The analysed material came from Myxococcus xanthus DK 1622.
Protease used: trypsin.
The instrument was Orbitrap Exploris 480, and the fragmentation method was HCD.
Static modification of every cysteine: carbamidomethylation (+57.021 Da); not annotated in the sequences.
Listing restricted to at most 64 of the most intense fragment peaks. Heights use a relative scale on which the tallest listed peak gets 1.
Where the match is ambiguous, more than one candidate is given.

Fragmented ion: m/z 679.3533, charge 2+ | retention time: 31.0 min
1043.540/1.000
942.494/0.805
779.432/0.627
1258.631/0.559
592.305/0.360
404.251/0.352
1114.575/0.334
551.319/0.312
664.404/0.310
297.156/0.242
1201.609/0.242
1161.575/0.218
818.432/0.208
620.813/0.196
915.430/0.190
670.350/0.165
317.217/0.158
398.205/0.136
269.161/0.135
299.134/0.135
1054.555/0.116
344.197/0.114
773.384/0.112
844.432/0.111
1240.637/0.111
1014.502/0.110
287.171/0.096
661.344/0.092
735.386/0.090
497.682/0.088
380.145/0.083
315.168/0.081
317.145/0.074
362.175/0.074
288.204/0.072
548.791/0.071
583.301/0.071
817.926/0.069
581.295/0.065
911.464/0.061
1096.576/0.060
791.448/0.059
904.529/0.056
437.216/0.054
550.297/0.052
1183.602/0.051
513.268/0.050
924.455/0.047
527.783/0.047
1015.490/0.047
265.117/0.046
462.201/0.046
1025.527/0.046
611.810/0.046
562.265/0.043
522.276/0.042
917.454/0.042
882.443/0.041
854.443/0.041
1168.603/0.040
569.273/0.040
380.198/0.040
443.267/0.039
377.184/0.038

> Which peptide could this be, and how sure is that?
VGSATYDLFSLGK (confident, 99%)

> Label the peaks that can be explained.
1043.540 = y9; 942.494 = y8; 779.432 = y7; 1258.631 = y12; 592.305 = y11-H2O^2+; 404.251 = y4; 1114.575 = y10; 551.319 = y5; 664.404 = y6; 297.156 = b4-H2O; 1201.609 = y11; 620.813 = y12-H2O^2+; 670.350 = prec-H2O^2+; 317.217 = y3; 398.205 = b5-H2O; 287.171 = a4; 380.145 = int(TYD); 315.168 = b4; 317.145 = int(GSAT); 548.791 = y10-H2O^2+; 1096.576 = y10-H2O; 1183.602 = y11-H2O; 513.268 = y9-H2O^2+; 265.117 = int(TY); 1025.527 = y9-H2O; 522.276 = y9^2+

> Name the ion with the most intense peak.
The peak at m/z 1043.540 is the ion y9, which here means the last 9 residues (TYDLFSLGK), charge 1+.

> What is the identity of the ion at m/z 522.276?
The signal at m/z 522.276 is annotated y9^2+: the last 9 residues (TYDLFSLGK), charge 2+.

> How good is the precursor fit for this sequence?
Taking 679.3535 as the calculated m/z, the error equals -0.4 ppm.

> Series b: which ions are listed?
b4.